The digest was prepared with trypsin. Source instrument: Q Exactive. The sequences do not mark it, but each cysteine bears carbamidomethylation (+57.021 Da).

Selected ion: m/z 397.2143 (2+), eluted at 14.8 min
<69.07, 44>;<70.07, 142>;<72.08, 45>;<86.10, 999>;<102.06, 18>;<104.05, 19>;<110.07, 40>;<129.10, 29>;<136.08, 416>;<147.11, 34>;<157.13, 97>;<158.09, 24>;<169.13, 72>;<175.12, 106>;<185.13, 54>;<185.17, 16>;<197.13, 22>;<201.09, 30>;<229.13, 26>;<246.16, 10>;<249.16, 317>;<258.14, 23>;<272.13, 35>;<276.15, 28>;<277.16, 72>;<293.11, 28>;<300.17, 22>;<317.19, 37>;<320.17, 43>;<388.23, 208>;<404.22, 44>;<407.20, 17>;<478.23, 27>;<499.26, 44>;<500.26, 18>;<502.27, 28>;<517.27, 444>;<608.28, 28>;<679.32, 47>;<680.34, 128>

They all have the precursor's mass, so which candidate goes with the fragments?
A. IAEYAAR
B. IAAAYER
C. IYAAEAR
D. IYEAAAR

Answer: D

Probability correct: 99%
Assignments: [(175.12, "y1 +R"), (246.16, "y2 +A"), (317.19, "y3 +A"), (388.23, "y4 +A"), (517.27, "y5 +E"), (680.34, "y6 +Y"), (277.16, "b2 +IY"), (158.09, "y1-NH3"), (229.13, "y2-NH3"), (300.17, "y3-NH3"), (499.26, "y5-H2O"), (249.16, "a2"), (201.09, "internal-EA"), (272.13, "internal-EAA"), (293.11, "internal-YE"), (86.10, "immonium L/I"), (102.06, "immonium E"), (136.08, "immonium Y")]